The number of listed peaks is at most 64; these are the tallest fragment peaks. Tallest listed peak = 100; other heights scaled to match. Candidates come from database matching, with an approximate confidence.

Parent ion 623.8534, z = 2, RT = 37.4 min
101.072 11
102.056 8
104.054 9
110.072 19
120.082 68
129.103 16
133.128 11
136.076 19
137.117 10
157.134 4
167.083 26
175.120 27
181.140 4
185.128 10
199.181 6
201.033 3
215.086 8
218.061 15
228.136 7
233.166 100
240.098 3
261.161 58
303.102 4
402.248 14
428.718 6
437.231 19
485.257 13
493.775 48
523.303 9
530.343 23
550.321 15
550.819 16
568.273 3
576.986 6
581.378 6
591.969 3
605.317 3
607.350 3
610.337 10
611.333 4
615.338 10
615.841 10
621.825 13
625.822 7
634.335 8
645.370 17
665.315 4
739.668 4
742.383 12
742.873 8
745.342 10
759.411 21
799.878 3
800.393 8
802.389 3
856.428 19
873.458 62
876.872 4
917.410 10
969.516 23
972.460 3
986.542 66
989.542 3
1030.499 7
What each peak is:
* 175.12 = y1
* 402.25 = y3
* 530.34 = y4
* 645.37 = y5
* 759.41 = y6
* 873.46 = y7
* 437.23 = y7++
* 986.54 = y8
* 493.78 = y8++
* 550.32 = y9++
* 261.16 = b2
* 742.38 = y6-NH3
* 856.43 = y7-NH3
* 428.72 = y7-NH3++
* 969.52 = y8-NH3
* 485.26 = y8-NH3++
* 233.17 = a2
* 615.34 = parent-NH3++
* 228.14 = internal-LN
* 120.08 = imm. F
* 550.82 = y9++ isotope
* 615.84 = parent-NH3++ isotope
Putative IDs:
* FLLNNDKNIR (99%)
Mods: none | Elemental formula: C55H91N17O16 | Intensity explained: 66% | Backbone bonds with an ion: 8 of 9 | Source protein: AP-1 complex subunit gamma-1 (AP1G1, O43747) | Location: 316-325 | Species: Homo sapiens | Precursor neutral mass: 1245.692 Da | Order not fixed by the main ion series: N8-I9

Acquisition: In terms of species, the sample is from Homo sapiens. The protease used was trypsin. The experiment used HCD for fragmentation.